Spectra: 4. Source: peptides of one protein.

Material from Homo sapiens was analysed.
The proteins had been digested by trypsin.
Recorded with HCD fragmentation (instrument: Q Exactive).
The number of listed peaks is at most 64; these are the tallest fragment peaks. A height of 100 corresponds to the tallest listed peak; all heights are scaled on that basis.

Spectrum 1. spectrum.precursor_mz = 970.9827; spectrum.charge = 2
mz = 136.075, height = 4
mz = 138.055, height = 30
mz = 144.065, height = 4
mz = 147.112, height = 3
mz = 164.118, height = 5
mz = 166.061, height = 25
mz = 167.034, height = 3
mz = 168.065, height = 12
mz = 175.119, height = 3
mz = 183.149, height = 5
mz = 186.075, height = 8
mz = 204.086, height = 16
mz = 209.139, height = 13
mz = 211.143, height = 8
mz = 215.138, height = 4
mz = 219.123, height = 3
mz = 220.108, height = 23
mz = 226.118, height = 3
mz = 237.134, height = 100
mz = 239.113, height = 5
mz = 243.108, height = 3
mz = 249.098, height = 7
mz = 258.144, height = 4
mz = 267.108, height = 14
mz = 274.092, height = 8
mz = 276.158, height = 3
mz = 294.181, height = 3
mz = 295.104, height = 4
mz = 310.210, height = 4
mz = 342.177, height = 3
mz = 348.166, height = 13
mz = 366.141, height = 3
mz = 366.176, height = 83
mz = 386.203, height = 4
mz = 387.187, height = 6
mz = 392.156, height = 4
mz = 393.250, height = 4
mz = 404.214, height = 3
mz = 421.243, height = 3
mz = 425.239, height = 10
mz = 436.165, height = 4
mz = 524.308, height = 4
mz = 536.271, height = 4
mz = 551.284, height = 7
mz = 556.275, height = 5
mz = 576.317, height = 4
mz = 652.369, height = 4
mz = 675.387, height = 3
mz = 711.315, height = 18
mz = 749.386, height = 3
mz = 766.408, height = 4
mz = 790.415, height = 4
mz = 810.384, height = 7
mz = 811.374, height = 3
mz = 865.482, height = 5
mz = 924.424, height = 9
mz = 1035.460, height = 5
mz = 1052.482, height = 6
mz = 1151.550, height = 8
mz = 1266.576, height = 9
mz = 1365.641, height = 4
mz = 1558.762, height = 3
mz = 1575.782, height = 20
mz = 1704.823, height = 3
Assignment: VHEPLVDVQNVC(+57.02)FQEK, probability 99%
Peak identities: y1 (147.112); int PL-CO (183.149); a2 (209.139); int PL (211.143); b2-H2O (219.123); b2 (237.134); int HE-CO (239.113); int QN (243.108); int HE-H2O (249.098); y2-H2O (258.144); int HE (267.108); y2 (276.158); int PLV (310.210); int VQN (342.177); b3-H2O (348.166); b3 (366.176); y3-H2O (386.203); y3-NH3 (387.187); y3 (404.214); int PLVD (425.239); int C(+57.02)FQ (436.165); int PLVDV (524.308); y4 (551.284); b5 (576.317); int PLVDVQ (652.369); b6 (675.387); y5 (711.315); b7 (790.415); y6 (810.384); y7 (924.424); y8-NH3 (1035.460); y8 (1052.482); y9 (1151.550); y10 (1266.576); y11 (1365.641); y13-NH3 (1558.762); y13 (1575.782); y14 (1704.823)

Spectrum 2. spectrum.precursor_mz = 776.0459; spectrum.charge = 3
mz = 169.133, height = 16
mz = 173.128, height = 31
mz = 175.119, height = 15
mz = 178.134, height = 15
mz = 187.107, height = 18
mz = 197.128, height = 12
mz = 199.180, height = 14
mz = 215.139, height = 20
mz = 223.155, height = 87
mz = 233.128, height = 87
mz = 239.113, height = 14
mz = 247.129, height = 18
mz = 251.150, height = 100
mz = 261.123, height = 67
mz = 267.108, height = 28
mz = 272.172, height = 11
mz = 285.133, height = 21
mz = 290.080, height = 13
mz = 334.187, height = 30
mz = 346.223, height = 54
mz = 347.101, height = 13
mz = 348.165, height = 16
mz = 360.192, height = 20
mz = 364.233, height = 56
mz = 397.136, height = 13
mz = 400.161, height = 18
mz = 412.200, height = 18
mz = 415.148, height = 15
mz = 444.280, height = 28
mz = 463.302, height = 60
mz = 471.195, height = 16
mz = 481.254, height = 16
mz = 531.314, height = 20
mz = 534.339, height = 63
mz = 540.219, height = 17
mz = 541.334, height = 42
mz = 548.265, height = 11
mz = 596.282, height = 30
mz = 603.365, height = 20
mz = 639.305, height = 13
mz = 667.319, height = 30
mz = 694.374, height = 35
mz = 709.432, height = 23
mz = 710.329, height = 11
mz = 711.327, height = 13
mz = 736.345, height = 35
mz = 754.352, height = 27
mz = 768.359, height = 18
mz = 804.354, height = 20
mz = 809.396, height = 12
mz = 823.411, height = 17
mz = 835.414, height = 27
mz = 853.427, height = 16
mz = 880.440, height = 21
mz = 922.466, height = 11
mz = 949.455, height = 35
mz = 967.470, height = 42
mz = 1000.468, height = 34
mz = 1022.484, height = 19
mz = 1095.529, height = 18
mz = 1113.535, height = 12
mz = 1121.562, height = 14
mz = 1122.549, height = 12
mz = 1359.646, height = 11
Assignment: HIIVAC(+57.02)EGSPYVPVHFDASVE, probability 99%
Peak identities: a2 (223.155); y2 (247.129); b2 (251.150); int PVH (334.187); b3-H2O (346.223); int C(+57.02)EG (347.101); int PYV (360.192); b3 (364.233); int HFD (400.161); b4 (463.302); int HFDA (471.195); int PVHF (481.254); b5 (534.339); int PVHFD (596.282); int PVHFDA (667.319); b6 (694.374); y7 (804.354); b7 (823.411); b8 (880.440); b9-H2O (949.455); b9 (967.470); y9 (1000.468); y12 (1359.646)

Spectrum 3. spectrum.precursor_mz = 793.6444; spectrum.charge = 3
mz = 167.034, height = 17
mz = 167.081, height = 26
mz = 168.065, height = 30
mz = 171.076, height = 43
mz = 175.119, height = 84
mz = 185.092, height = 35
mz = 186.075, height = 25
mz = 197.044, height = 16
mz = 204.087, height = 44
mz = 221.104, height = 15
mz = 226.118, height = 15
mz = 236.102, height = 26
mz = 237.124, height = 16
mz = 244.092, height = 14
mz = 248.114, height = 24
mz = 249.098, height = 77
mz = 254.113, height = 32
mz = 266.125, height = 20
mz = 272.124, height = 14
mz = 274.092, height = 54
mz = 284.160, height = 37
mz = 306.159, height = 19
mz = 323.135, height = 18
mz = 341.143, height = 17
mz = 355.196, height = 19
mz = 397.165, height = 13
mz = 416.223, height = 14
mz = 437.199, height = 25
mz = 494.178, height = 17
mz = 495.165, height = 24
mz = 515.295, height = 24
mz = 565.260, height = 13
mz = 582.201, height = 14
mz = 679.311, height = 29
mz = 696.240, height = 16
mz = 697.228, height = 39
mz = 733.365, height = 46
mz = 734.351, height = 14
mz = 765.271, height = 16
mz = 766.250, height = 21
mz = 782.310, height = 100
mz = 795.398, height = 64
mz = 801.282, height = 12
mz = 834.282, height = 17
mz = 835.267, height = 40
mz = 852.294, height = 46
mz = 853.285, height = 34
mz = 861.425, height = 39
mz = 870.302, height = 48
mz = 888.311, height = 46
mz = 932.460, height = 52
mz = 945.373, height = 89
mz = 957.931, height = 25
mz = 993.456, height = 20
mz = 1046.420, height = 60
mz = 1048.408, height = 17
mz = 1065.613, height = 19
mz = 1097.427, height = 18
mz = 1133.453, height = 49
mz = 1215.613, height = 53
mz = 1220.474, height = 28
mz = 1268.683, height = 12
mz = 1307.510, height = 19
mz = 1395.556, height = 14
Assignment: QHMDSDSSPSSSSTYCNQMMR, probability 99%
Peak identities: int SP-H2O (167.081); y1 (175.119); int SP (185.092); b2-H2O (248.114); b2-NH3 (249.098); int SSP-H2O (254.113); b2 (266.125); int SSP (272.124); y2 (306.159); b3 (397.165); y3 (437.199); b4-H2O (494.178); b4-NH3 (495.165); y4 (565.260); b5-NH3 (582.201); b6-H2O (696.240); b6-NH3 (697.228); y6 (782.310); b7 (801.282); b8-H2O (870.302); b8 (888.311); y7 (945.373); y8 (1046.420); y9 (1133.453); y10 (1220.474); y11 (1307.510)

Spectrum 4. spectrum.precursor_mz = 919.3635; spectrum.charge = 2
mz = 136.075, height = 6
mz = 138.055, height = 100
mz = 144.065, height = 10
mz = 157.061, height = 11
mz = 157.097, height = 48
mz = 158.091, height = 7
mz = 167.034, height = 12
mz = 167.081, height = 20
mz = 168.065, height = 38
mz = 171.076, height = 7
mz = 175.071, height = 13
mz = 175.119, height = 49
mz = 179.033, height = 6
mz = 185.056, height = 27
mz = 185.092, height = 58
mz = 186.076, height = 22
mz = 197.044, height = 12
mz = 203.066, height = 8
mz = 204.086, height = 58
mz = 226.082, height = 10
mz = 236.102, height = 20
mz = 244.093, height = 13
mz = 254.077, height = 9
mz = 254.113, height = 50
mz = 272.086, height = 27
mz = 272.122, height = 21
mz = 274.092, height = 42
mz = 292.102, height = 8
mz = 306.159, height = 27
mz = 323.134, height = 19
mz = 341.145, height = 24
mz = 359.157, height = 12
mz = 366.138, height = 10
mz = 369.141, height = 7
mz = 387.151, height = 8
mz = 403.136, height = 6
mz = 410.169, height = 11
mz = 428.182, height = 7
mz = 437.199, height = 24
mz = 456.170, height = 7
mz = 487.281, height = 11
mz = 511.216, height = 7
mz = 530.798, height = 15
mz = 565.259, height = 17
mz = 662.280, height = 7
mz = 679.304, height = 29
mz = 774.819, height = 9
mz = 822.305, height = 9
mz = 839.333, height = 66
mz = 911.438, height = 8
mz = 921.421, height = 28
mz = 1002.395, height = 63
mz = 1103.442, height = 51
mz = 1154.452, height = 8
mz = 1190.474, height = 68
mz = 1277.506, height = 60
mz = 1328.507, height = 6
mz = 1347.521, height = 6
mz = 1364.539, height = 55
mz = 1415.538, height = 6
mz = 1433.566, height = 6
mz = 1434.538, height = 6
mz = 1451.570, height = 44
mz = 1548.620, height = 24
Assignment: DSSPSSSSTYC(+57.02)NQMMR, probability 99%
Peak identities: imm Y (136.075); int SP-CO (157.097); y1-NH3 (158.091); int SP-H2O (167.081); a2 (175.071); y1 (175.119); b2-H2O (185.056); int SP (185.092); b2 (203.066); int SSP-H2O (254.113); b3-H2O (272.086); int SSP (272.122); y2 (306.159); a4 (359.157); b4-H2O (369.141); b4 (387.151); int C(+57.02)NQ (403.136); y3 (437.199); b5-H2O (456.170); y4 (565.259); y5-NH3 (662.280); y5 (679.304); y13++ (774.819); y6-NH3 (822.305); y6 (839.333); y7 (1002.395); y8 (1103.442); y9 (1190.474); y10 (1277.506); y11-NH3 (1347.521); y11 (1364.539); y12-H2O (1433.566); y12-NH3 (1434.538); y12 (1451.570); y13 (1548.620)

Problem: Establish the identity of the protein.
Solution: Ribonuclease pancreatic (RNASE1, P07998).

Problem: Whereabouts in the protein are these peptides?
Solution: QHMDSDSSPSSSSTYCNQMMR (39-59), DSSPSSSSTYCNQMMR (44-59), VHEPLVDVQNVCFQEK (75-90), HIIVACEGSPYVPVHFDASVE (133-153).

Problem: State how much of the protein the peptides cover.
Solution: The coverage comes to 58 of 156 residues, or 37%.